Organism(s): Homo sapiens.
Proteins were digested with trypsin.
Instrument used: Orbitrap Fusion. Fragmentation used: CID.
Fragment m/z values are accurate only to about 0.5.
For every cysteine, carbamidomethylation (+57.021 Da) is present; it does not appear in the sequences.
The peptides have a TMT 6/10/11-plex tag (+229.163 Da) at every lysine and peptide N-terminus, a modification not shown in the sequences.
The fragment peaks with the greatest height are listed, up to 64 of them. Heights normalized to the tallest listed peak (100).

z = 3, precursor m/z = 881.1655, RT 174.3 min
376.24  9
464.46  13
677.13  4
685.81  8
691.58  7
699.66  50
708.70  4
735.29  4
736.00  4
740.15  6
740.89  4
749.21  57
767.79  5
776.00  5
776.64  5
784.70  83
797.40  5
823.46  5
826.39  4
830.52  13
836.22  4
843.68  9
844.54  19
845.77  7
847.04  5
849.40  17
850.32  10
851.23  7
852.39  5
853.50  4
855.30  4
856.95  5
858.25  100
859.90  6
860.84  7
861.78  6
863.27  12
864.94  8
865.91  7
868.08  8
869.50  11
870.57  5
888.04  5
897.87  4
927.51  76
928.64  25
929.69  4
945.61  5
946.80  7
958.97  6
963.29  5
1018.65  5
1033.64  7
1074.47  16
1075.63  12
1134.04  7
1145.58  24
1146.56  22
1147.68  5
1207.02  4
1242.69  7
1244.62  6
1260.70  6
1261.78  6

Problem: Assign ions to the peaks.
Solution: y_1 +K = 376.24; y_5 = 830.52; y_6 +P = 927.51; y_6²⁺ = 464.46; y_7 +F = 1074.47; y_8 +A = 1145.58; y_9 +V = 1244.62; y_10²⁺ +H = 691.58; y_16³⁺ = 685.81; b_5 = 849.40; b_7 +LA = 1033.64; b_9 +LN = 1260.70; b_10²⁺ +H = 699.66; b_11²⁺ +V = 749.21; b_12²⁺ +A = 784.70; b_13²⁺ +F = 858.25; b_9-H2O = 1242.69; b_5 M+1 = 850.32; y_6 M+1 = 928.64; y_7 M+1 = 1075.63

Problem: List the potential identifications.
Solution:
1. PLFFDLALNHVAFPPLEDK (prob. 99%)

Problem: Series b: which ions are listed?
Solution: b5, b7, b9, b10, b11, b12 and b13.

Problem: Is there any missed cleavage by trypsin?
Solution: Missed sites: 0.

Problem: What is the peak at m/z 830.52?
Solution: The peak at m/z 830.52 is the ion y_5, which here means the last 5 residues (PLEDK), charge 1+.

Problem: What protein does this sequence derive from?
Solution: Signal recognition particle subunit SRP68 (SRP68, Q9UHB9), residues 588 to 606.